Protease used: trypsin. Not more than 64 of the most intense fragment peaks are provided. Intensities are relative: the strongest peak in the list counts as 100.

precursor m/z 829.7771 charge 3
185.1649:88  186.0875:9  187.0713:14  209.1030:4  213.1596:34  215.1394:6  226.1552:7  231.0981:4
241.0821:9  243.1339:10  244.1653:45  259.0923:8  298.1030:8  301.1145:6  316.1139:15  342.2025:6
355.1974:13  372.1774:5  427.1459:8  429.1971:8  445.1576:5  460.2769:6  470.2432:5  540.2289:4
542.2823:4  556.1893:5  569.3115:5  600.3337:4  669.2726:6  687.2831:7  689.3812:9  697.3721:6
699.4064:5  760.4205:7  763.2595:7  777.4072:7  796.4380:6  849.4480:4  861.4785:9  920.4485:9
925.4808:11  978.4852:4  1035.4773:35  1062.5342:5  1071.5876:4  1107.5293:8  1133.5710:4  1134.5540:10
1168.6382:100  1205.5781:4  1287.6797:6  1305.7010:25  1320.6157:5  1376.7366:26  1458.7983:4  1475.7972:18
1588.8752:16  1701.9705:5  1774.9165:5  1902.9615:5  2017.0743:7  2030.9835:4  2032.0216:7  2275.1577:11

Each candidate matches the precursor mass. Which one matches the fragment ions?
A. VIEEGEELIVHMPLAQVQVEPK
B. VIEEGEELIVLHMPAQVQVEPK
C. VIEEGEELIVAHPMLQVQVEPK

Option C, VIEEGEELIVAHPMLQVQVEPK. b and y ion matches: 11 for A, 11 for B and 14 for C.

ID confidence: 0.99
Annotated peaks:
185.1649	a2
187.0713	internal EG
209.1030	internal AH
213.1596	b2
215.1394	internal IE-CO
226.1552	y2-H2O
231.0981	internal EE-CO
241.0821	internal EE-H2O
243.1339	internal IE
244.1653	y2
259.0923	internal EE
298.1030	internal EEG-H2O
316.1139	internal EEG
342.2025	b3
355.1974	y3-H2O
372.1774	internal IEE
429.1971	internal IEEG
445.1576	internal EEGE
470.2432	internal PMLQ
569.3115	internal PMLQV
600.3337	y5
697.3721	internal PMLQVQ
699.4064	y6
1071.5876	y9
1168.6382	y10
1287.6797	y11-H2O
1305.7010	y11
1376.7366	y12
1475.7972	y13
1588.8752	y14
1701.9705	y15
2017.0743	y18
2275.1577	y20